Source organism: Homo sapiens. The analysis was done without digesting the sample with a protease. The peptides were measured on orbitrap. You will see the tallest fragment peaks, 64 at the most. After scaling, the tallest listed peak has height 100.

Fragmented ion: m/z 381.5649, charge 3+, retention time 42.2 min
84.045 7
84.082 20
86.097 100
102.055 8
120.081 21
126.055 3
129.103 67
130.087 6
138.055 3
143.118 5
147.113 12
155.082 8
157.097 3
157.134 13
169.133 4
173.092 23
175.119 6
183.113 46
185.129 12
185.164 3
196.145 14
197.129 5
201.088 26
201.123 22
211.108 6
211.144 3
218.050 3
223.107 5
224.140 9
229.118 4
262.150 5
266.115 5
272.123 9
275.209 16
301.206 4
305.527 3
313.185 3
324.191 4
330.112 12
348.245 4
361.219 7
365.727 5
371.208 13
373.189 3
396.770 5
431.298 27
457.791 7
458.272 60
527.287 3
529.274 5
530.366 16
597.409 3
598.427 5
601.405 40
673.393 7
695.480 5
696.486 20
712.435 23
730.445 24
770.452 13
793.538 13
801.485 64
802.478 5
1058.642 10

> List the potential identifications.
EVIAEAVGVKK (0.99)

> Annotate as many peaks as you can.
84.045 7 immonium E-H2O
84.082 20 immonium K-NH3
86.097 100 immonium L/I
102.055 8 a1
120.081 21 none
126.055 3 none
129.103 67 y1-H2O
130.087 6 y1-NH3
138.055 3 none
143.118 5 none
147.113 12 y1
155.082 8 none
157.097 3 internal-VG
157.134 13 internal-IA-CO
169.133 4 none
173.092 23 internal-AE-CO
175.119 6 none
183.113 46 none
185.129 12 internal-IA
185.164 3 none
196.145 14 none
197.129 5 none
201.088 26 internal-AE
201.123 22 a2
211.108 6 b2-H2O
211.144 3 none
218.050 3 none
223.107 5 none
224.140 9 none
229.118 4 b2
262.150 5 none
266.115 5 none
272.123 9 internal-AEA
275.209 16 y2
301.206 4 y6^2
305.527 3 y9^3
313.185 3 none
324.191 4 b3-H2O
330.112 12 none
348.245 4 none
361.219 7 none
365.727 5 y7^2
371.208 13 none
373.189 3 none
396.770 5 none
431.298 27 y4
457.791 7 y9^2
458.272 60 none
527.287 3 none
529.274 5 none
530.366 16 y5
597.409 3 none
598.427 5 none
601.405 40 y6
673.393 7 none
695.480 5 none
696.486 20 none
712.435 23 y7-H2O
730.445 24 y7
770.452 13 none
793.538 13 none
801.485 64 y8
802.478 5 none
1058.642 10 none